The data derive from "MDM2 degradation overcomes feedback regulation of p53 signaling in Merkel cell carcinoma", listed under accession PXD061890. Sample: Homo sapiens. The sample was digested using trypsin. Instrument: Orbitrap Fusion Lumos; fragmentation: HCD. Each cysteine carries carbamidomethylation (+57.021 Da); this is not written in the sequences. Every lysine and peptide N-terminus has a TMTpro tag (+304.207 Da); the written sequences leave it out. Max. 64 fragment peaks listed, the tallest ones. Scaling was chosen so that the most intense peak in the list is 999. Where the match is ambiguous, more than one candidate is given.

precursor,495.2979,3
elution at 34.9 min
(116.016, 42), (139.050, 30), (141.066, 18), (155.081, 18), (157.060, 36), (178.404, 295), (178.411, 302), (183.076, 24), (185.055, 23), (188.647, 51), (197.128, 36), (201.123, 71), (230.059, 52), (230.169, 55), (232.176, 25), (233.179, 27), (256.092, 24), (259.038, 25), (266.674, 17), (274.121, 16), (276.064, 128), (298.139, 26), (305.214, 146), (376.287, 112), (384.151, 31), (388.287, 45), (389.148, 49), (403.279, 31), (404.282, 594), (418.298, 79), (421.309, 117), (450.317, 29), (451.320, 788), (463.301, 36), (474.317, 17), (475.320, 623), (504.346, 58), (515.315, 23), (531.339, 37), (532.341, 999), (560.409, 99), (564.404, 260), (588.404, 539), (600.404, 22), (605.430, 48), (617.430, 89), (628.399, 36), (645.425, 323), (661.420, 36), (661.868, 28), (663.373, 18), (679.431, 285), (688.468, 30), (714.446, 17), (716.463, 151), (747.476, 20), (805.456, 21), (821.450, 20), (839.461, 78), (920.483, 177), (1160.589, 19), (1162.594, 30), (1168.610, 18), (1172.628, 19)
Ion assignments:
  451.32 y(1)
  564.40 y(2)
  679.43 y(3)
  839.46 y(4)
  404.28 b(1)
  532.34 b(2)
  645.43 b(3)
  805.46 b(4)
  920.48 b(5)
  661.42 y(3)-H2O
  821.45 y(4)-H2O
  515.32 b(2)-NH3
  628.40 b(3)-NH3
  376.29 a(1)
  504.35 a(2)
  617.43 a(3)
  274.12 LC internal
  276.06 CD internal
  389.15 LCD internal
  305.21 intact tag
Ranking:
* VQLCDLK [very strong, 99%]
Modifications: only the fixed ones
Elemental formula: C53[13C]14H116N12[15N]4O18S
Monoisotopic mass: 1482.8725 Da
Intensity explained: 56%
Bonds covered: 6 of 6
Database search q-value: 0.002
Precursor neutral mass: 1482.872 Da
Order taken from the database: none